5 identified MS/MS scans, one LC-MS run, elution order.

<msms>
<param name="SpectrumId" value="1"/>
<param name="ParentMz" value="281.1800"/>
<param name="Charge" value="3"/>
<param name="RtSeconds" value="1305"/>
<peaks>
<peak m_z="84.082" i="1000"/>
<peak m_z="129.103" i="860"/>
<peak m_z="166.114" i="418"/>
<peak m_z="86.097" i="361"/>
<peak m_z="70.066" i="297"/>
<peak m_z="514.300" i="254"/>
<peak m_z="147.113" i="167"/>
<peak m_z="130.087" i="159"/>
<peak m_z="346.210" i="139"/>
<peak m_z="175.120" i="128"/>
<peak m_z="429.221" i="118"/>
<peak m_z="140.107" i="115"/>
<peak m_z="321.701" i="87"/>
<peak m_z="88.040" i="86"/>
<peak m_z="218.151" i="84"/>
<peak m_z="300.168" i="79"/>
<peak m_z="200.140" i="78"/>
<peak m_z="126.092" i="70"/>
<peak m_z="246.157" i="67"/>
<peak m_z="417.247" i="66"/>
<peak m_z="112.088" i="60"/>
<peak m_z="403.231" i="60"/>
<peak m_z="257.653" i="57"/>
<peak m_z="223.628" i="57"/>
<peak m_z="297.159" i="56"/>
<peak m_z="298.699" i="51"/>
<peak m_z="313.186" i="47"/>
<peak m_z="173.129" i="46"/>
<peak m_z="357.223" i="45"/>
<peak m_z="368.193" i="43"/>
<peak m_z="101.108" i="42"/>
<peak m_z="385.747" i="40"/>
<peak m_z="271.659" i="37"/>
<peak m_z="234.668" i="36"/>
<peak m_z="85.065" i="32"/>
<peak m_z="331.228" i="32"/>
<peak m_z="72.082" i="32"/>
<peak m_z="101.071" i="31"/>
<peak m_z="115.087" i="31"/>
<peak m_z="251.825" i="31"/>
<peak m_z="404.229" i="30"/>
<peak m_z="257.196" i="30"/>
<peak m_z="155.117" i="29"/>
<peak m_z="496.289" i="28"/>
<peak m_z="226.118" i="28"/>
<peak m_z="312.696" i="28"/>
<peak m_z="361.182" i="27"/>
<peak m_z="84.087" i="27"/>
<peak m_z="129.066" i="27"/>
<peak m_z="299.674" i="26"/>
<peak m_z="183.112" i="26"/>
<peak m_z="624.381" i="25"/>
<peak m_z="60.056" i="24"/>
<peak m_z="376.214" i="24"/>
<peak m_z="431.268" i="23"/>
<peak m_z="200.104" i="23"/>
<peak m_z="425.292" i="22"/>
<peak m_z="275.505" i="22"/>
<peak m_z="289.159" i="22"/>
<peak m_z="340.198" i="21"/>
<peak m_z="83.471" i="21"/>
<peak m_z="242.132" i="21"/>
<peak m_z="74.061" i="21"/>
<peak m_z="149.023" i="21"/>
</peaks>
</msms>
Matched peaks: 147.113 (y1 +K) | 74.061 (y1++) | 218.151 (y2 +A) | 346.210 (y4 +GA) | 417.247 (y5 +A) | 514.300 (y6 +P) | 257.653 (y6++) | 321.701 (y7++ +K) | 385.747 (y8++ +K) | 200.140 (b2 +AK) | 425.292 (b4 +KP) | 624.381 (b7 +AGA) | 312.696 (b7++) | 129.103 (y1-H2O) | 130.087 (y1-NH3) | 313.186 (y7-NH3++) | 183.112 (b2-NH3) | 275.505 (parent-NH3+++) | 200.104 (int. AGA) | 226.118 (int. PAG) | 297.159 (int. PAGA) | 368.193 (int. PAGAA) | 70.066 (imm P) | 84.082 (imm K-NH3) | 101.108 (imm K)
Putative IDs:
1. AKKPAGAAK, firm
Modifications: none; Molecular formula: C37H68N12O10; Calculated mass: 840.5181 Da; Protein's organism: Homo sapiens; Measured neutral mass: 840.518 Da

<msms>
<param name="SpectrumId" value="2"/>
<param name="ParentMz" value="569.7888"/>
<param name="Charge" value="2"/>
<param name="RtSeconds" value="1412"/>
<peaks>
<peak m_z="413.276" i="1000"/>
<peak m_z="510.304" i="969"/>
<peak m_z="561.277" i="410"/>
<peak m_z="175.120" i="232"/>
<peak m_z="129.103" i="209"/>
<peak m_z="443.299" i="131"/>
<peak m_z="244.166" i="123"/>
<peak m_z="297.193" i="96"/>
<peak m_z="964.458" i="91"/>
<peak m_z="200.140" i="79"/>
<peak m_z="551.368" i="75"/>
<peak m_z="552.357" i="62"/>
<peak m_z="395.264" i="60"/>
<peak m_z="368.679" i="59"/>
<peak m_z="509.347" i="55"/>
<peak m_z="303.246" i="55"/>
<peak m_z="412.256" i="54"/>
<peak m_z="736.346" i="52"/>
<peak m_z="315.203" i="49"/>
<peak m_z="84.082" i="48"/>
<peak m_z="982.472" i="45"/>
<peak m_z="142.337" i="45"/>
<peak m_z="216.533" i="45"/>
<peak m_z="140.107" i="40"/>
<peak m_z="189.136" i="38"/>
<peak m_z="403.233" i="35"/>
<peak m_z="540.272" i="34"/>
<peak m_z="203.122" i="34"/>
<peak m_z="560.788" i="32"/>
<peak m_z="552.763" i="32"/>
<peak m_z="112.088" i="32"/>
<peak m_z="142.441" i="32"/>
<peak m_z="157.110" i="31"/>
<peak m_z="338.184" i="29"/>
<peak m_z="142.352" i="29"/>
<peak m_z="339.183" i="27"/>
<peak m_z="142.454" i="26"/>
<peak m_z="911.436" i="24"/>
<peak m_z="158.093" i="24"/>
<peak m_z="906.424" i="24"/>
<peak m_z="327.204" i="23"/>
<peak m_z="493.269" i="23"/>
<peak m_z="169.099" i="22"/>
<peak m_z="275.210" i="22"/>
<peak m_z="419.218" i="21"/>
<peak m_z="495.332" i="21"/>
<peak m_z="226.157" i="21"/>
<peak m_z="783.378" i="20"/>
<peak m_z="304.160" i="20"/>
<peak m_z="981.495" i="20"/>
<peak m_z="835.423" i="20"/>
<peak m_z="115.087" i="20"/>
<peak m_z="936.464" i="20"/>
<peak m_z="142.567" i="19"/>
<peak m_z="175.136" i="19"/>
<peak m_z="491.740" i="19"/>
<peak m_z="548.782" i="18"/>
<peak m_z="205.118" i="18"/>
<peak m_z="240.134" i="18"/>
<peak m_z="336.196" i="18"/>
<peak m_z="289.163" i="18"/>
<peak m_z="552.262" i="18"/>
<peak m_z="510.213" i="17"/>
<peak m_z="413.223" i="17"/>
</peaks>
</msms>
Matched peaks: 175.120 (y1 +R) | 304.160 (y2 +E) | 403.233 (y3 +V) | 783.378 (y6 +HNE) | 911.436 (y7 +Q) | 982.472 (y8 +A) | 491.740 (y8++) | 493.269 (b4) | 736.346 (b6 +NE) | 368.679 (b6++) | 835.423 (b7 +V) | 964.458 (b8 +E) | 157.110 (y1-H2O) | 158.093 (y1-NH3) | 339.183 (b3-NH3) | 936.464 (a8) | 560.788 (parent-H2O++) | 561.277 (parent-NH3++) | 112.088 (imm R-NH3)
Putative IDs:
1. RAQHNEVER, firm
Modifications: none; Molecular formula: C45H75N19O16; Calculated mass: 1137.5639 Da; Measured neutral mass: 1137.563 Da

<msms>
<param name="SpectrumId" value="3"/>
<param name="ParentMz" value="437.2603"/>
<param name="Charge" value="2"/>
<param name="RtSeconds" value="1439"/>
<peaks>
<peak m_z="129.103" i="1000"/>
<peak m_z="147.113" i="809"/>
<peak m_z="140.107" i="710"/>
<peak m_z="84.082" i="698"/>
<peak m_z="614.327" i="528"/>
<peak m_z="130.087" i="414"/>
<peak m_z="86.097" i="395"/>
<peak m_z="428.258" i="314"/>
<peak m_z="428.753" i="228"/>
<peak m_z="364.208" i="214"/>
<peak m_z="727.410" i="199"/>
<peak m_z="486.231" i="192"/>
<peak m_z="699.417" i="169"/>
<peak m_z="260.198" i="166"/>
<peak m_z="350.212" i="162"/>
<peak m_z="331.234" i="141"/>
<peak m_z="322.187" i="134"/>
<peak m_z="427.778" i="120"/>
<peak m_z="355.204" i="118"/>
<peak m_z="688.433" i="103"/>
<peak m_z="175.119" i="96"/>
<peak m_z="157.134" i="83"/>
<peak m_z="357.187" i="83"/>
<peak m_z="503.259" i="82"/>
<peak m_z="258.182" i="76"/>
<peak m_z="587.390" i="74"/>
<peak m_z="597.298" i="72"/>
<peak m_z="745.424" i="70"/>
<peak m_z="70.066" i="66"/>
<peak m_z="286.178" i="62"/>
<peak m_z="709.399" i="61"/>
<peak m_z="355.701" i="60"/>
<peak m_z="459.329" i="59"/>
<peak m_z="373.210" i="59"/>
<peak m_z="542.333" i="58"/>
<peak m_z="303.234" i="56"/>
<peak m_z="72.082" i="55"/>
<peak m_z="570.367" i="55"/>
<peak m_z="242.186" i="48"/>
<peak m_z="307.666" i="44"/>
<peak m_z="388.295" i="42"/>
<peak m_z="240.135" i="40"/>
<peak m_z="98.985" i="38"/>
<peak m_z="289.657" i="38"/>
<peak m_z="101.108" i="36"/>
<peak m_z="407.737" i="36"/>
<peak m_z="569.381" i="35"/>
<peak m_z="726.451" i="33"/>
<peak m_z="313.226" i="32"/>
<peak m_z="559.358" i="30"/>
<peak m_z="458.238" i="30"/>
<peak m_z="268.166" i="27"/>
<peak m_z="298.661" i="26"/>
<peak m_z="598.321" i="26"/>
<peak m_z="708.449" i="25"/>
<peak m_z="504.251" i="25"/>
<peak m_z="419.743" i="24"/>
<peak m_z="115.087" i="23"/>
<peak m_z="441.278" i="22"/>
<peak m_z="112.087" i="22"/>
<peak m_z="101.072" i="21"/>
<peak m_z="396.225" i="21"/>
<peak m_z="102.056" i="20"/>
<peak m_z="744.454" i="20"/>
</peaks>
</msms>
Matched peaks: 147.113 (y1 +K) | 260.198 (y2 +I) | 388.295 (y3 +K) | 357.187 (b3 +RAE) | 486.231 (b4 +E) | 614.327 (b5 +K) | 307.666 (b5++) | 727.410 (b6 +I) | 364.208 (b6++) | 129.103 (y1-H2O) | 130.087 (y1-NH3) | 242.186 (y2-H2O) | 597.298 (b5-NH3) | 298.661 (b5-H2O++) | 709.399 (b6-H2O) | 355.204 (b6-H2O++) | 458.238 (a4) | 699.417 (a6) | 428.258 (parent-H2O++) | 428.753 (parent-NH3++) | 84.082 (imm K-NH3) | 86.097 (imm L/I) | 101.108 (imm K) | 102.056 (imm E) | 112.087 (imm R-NH3)
Putative IDs:
1. RAEEKIK, good
Modifications: none; Molecular formula: C37H68N12O12; Calculated mass: 872.5080 Da; Protein's organism: Homo sapiens; Measured neutral mass: 872.506 Da

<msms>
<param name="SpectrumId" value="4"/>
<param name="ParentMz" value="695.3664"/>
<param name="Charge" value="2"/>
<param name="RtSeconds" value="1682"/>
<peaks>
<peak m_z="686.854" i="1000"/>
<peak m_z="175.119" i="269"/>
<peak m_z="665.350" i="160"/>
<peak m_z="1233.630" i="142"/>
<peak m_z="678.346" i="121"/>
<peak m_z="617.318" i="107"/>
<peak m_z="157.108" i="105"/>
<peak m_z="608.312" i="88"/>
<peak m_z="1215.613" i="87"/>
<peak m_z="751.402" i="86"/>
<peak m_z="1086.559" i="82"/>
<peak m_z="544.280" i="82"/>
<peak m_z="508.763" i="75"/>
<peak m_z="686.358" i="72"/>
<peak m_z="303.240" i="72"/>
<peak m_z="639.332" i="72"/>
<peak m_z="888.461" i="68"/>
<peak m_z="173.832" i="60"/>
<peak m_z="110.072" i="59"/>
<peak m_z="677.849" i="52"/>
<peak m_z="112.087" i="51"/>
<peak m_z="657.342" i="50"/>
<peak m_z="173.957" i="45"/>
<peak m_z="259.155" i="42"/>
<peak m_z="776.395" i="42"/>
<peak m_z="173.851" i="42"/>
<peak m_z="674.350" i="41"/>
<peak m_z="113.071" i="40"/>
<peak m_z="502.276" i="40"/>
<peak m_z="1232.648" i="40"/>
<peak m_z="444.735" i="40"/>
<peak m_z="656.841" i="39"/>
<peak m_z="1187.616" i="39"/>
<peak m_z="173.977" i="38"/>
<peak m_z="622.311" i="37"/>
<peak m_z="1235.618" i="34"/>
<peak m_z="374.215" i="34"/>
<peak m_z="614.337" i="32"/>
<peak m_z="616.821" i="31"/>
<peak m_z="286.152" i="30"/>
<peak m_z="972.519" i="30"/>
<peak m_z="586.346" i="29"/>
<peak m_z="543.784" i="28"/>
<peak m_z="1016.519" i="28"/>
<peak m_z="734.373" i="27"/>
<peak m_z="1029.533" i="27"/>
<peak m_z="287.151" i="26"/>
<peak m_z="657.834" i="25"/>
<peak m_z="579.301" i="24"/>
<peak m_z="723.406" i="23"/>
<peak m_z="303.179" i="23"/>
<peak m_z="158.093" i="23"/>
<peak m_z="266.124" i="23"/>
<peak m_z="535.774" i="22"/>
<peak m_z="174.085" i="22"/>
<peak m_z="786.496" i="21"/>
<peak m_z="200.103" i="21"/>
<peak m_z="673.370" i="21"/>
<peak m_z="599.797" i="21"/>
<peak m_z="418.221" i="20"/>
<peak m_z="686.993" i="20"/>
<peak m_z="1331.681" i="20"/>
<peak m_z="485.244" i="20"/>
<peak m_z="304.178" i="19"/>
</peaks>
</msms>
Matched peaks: 175.119 (y1 +R) | 303.179 (y2 +Q) | 374.215 (y3 +A) | 502.276 (y4 +Q) | 639.332 (y5 +H) | 776.395 (y6 +H) | 972.519 (y8 +PV) | 1029.533 (y9 +G) | 1086.559 (y10 +G) | 543.784 (y10++) | 1233.630 (y11 +F) | 617.318 (y11++) | 304.178 (b2 +RF) | 418.221 (b4 +GG) | 614.337 (b6 +PV) | 751.402 (b7 +H) | 888.461 (b8 +H) | 444.735 (b8++) | 1016.519 (b9 +Q) | 508.763 (b9++) | 544.280 (b10++ +A) | 1215.613 (b11 +Q) | 608.312 (b11++) | 157.108 (y1-H2O) | 158.093 (y1-NH3) | 286.152 (y2-NH3) | 485.244 (y4-NH3) | 622.311 (y5-NH3) | 287.151 (b2-NH3) | 734.373 (b7-NH3) | 535.774 (b10-NH3++) | 599.797 (b11-NH3++) | 586.346 (a6) | 723.406 (a7) | 1187.616 (a11) | 686.358 (parent-H2O++) | 686.854 (parent-NH3++) | 200.103 (int. QA) | 266.124 (int. HQ) | 110.072 (imm H) | 112.087 (imm R-NH3)
Putative IDs:
1. RFGGPVHHQAQR, firm
Modifications: none; Molecular formula: C60H92N24O15; Calculated mass: 1388.7174 Da; Protein's organism: Homo sapiens; Measured neutral mass: 1388.718 Da

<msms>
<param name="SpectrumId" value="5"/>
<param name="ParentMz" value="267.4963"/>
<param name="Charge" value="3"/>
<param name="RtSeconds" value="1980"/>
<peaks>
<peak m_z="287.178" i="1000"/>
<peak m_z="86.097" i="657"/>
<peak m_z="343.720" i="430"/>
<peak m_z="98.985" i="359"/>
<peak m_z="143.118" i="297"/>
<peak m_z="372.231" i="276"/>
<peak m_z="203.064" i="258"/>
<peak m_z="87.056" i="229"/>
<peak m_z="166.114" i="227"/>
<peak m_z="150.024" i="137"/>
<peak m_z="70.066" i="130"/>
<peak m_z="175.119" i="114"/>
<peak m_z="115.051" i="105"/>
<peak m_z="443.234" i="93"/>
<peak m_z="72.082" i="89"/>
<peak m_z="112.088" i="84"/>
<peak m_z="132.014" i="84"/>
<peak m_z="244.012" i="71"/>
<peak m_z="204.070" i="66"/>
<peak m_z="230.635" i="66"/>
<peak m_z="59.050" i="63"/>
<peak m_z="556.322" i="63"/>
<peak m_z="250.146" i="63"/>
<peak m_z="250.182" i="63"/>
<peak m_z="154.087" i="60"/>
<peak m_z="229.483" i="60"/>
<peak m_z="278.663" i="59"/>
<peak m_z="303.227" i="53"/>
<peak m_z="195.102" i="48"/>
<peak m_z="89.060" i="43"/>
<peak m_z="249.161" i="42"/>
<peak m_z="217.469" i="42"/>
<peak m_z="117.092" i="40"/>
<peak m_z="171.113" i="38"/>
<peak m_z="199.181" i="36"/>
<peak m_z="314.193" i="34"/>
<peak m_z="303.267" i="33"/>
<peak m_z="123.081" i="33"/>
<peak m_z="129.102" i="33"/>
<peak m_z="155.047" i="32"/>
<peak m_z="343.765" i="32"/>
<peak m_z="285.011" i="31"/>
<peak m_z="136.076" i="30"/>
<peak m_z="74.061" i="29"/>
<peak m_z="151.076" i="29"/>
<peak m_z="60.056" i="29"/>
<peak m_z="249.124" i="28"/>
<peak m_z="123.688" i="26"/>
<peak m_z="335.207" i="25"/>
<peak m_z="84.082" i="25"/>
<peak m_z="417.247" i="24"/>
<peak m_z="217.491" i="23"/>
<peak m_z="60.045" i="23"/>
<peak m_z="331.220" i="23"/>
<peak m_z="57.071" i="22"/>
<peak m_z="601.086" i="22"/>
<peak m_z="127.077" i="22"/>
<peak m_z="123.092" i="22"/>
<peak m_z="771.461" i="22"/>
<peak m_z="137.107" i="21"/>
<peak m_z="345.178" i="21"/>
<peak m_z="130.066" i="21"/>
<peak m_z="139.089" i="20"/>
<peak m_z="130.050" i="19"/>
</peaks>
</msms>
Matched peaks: 175.119 (y1 +R) | 331.220 (y2 +R) | 166.114 (y2++) | 230.635 (y3++ +E) | 287.178 (y4++ +L) | 343.720 (y5++ +L) | 229.483 (y5+++) | 372.231 (y6++ +G) | 115.051 (b2 +GG) | 314.193 (y2-NH3) | 443.234 (y3-NH3) | 556.322 (y4-NH3) | 278.663 (y4-NH3++) | 335.207 (y5-NH3++) | 87.056 (a2) | 143.118 (int. GL-CO) | 171.113 (int. GL) | 86.097 (imm L/I) | 112.088 (imm R-NH3)
Putative IDs:
1. GGLLERR, firm
Modifications: none; Molecular formula: C33H61N13O10; Calculated mass: 799.4664 Da; Protein's organism: Homo sapiens; Measured neutral mass: 799.467 Da

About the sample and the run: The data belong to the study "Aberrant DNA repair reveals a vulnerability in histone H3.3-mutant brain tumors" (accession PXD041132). Sampled organism(s): Homo sapiens. Experimental condition: strain: U2OS; material: cells (histone gel bands from total extract). Digestion was done with trypsin. Fragmentation: HCD; instrument: Q Exactive HF.